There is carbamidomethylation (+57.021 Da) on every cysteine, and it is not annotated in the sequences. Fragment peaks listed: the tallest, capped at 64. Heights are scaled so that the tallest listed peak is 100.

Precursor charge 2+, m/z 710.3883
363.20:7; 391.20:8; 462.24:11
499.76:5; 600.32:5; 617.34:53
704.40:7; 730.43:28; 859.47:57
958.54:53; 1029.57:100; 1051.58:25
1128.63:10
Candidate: SGFVAVEIPFTPR
Assignment confidence: 99%
Modified residues: none; Intensity explained: 88%; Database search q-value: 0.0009; Measured neutral mass: 1418.762 Da; Order taken from the database: S1-F3, P9-R13
Identified fragments:
363.20:7 unassigned; 391.20:8 b4; 462.24:11 b5
499.76:5 unassigned; 600.32:5 y5-NH3; 617.34:53 y5
704.40:7 unassigned; 730.43:28 y6; 859.47:57 y7
958.54:53 y8; 1029.57:100 y9; 1051.58:25 unassigned
1128.63:10 y10

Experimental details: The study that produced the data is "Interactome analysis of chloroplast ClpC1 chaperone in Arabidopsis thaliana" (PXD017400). The sample analysed here came from Arabidopsis thaliana. Experimental condition: material: rosette leaf, StrepTactin affinity eluate. Protease for the digest: trypsin. Spectrometer: Q Exactive.